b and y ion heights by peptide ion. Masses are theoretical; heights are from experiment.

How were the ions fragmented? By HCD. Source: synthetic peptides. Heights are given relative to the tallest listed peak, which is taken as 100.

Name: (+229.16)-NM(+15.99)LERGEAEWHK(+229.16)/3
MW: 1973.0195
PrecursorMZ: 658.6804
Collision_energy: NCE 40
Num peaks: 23
257.1710 28 y2++
344.2131 23 b1
350.2106 10 y3++
376.2757 100 y1
450.2505 5 y5++
491.2485 5 b2
513.3347 66 y2
538.2738 2 b7++
543.2825 5 y7++
604.3326 3 b3
621.3331 15 y8++
638.3137 5 b9++
685.8544 11 y9++
699.4139 31 y3
733.3752 7 b4
742.3964 13 y10++
799.8828 2 b11++
828.4565 10 y4
899.4937 15 y5
1028.5363 5 y6
1085.5577 16 y7
1275.6201 2 b9
1370.7014 7 y9

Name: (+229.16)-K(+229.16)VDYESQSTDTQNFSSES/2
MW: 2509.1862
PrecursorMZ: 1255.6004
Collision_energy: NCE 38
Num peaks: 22
106.0499 1 y1
322.1245 3 y3
409.1565 3 y4
556.2249 1 y5
587.4281 48 b1
686.4965 17 b2
748.9035 10 b9++
801.5234 93 b3
806.4169 100 b10++
856.9408 28 b11++
920.9701 22 b12++
964.5868 14 b4
977.9916 20 b13++
1051.5258 4 b14++
1093.6294 33 b5
1095.0417 1 b15++
1180.6614 13 b6
1308.7200 16 b7
1395.7521 8 b8
1496.7997 3 b9
1611.8267 10 b10
1712.8743 1 b11

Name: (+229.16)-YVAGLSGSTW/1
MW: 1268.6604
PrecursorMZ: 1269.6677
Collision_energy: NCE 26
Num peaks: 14
306.1448 1 y2
393.2336 28 b1
492.3019 54 b2
537.2303 2 y5
563.3391 61 b3
620.3605 43 b4
650.3144 2 y6
707.3359 4 y7
733.4446 100 b5
778.3730 9 y8
820.4766 65 b6
877.4981 34 b7
964.5301 75 b8
1065.5778 78 b9

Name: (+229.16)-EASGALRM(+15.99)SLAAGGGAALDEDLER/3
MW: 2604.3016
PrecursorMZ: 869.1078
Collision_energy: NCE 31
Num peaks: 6
175.1190 67 y1
417.2456 100 y3
661.3151 100 y5
973.0042 100 b19++
1095.0389 67 b21++
1202.5648 33 y12

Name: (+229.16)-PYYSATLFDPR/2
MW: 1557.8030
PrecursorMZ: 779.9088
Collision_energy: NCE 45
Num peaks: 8
175.1190 58 y1
272.1717 100 y2
327.2230 1 b1
490.2863 10 b2
653.3496 6 b3
740.3817 5 b4
811.4188 3 b5
912.4664 2 b6

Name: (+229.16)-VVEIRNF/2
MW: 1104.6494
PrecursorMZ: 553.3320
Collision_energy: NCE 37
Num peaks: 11
166.0863 6 y1
280.1292 7 y2
329.2386 32 b1
413.7710 40 b5++
428.3070 28 b2
470.7925 9 b6++
549.3143 62 y4
557.3496 100 b3
670.4337 17 b4
678.3569 7 y5
777.4254 25 y6

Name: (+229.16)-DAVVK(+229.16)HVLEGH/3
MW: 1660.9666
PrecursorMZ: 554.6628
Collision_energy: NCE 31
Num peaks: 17
156.0768 100 y1
213.0982 48 y2
342.1408 23 y3
345.1971 8 b1
416.2343 3 b2
455.2249 19 y4
486.3181 29 b5++
515.3027 7 b3
524.8087 1 y7++
574.3429 2 y8++
604.3818 63 b7++
614.3711 3 b4
659.3956 3 y10++
660.9238 49 b8++
691.3522 4 y6
725.4451 58 b9++
753.9559 79 b10++

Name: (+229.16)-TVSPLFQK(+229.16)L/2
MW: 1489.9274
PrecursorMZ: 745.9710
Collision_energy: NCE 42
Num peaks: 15
331.2179 100 b1
430.2863 63 b2
489.3598 34 y2
517.3184 71 b3
614.3711 4 b4
617.4184 29 y3
680.4236 6 b8++
727.4551 31 b5
764.4868 31 y4
874.5236 15 b6
877.5709 6 y5
974.6236 35 y6
1002.5822 10 b7
1061.6556 15 y7
1160.7241 7 y8

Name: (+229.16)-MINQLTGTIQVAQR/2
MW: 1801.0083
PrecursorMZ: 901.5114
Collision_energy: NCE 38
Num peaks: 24
175.1190 45 y1
303.1775 9 y2
361.2107 100 b1
374.2146 13 y3
473.2831 6 y4
474.2948 33 b2
588.3377 27 b3
601.3416 10 y5
714.4257 7 y6
716.3962 41 b4
815.4734 4 y7
829.4803 21 b5
872.4948 16 y8
930.5280 10 b6
973.5425 24 y9
987.5494 6 b7
1086.6266 15 y10
1088.5972 9 b8
1201.6812 3 b9
1214.6852 10 y11
1328.7281 18 y12
1329.7397 13 b10
1428.8082 2 b11
1441.8121 13 y13

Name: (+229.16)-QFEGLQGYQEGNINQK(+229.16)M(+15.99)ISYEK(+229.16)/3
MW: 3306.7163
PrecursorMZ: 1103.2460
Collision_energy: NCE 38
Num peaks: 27
120.0811 2 imm. F
358.2288 100 b1
376.2757 68 y1
505.2972 48 b2
634.3398 54 b3
668.3817 21 y3
686.8992 3 y7++
691.3613 43 b4
750.9285 1 y8++
755.4137 47 y4
804.4453 41 b5
807.9499 4 y9++
868.4977 17 y5
932.5039 37 b6
950.0242 2 y12++
989.5254 22 b7
1014.5454 2 y13++
1015.5331 3 y6
1078.5747 2 y14++
1147.1025 9 b16++
1152.5887 18 b8
1188.6171 6 y16++
1252.6464 3 y17++
1280.6472 9 b9
1409.6898 8 b10
1466.7113 3 b11
1580.7543 3 b12

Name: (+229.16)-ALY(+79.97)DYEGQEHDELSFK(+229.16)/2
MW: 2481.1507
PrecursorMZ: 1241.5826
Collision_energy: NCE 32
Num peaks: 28
301.2073 48 b1
376.2757 68 y1
414.2914 31 b2
523.3442 38 y2
610.3762 67 y3
657.3210 19 b3
723.4603 34 y4
772.3480 100 b4
774.3806 5 y11++
815.8348 5 b11++
852.5028 60 y5
855.9122 5 y12++
880.3561 11 b12++
935.4113 23 b5
936.8982 6 b13++
967.5298 31 y6
1064.4539 39 b6
1091.4825 19 y15++
1104.5887 43 y7
1121.4753 14 b7
1249.5339 20 b8
1378.5765 17 b9
1418.7113 37 y10
1515.6355 11 b10
1547.7539 11 y11
1630.6624 27 b11
1710.8173 31 y12
1759.7050 13 b12

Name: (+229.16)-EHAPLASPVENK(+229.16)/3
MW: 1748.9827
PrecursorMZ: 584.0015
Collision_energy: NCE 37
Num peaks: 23
248.6395 11 b2++
284.1581 29 b3++
332.6844 37 b4++
359.2128 10 b1
376.2757 17 y1
389.2265 35 b5++
408.2448 19 y5++
424.7450 11 b6++
451.7609 3 y6++
468.2610 11 b7++
490.3187 38 y2
496.2717 39 b2
516.7874 4 b8++
567.3088 100 b3
619.3613 66 y3
664.3616 4 b4
718.4297 24 y4
777.4457 12 b5
815.4824 34 y5
848.4828 10 b6
902.5145 9 y6
935.5148 6 b7
973.5516 5 y7

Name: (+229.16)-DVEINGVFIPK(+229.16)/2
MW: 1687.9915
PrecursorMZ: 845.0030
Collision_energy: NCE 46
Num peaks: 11
345.1971 100 b1
376.2757 25 y1
444.2656 38 b2
473.3285 63 y2
573.3082 88 b3
586.4125 2 y3
686.3922 19 b4
800.4351 18 b5
857.4566 33 b6
956.5250 8 b7
1103.5934 1 b8

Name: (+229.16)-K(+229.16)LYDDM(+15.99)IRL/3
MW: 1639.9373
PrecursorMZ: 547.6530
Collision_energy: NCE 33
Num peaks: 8
294.2177 2 b1++
350.7597 2 b2++
432.2914 1 b3++
489.8049 6 b4++
547.3184 12 b5++
548.3225 100 y4
620.8361 2 b6++
663.3494 1 y5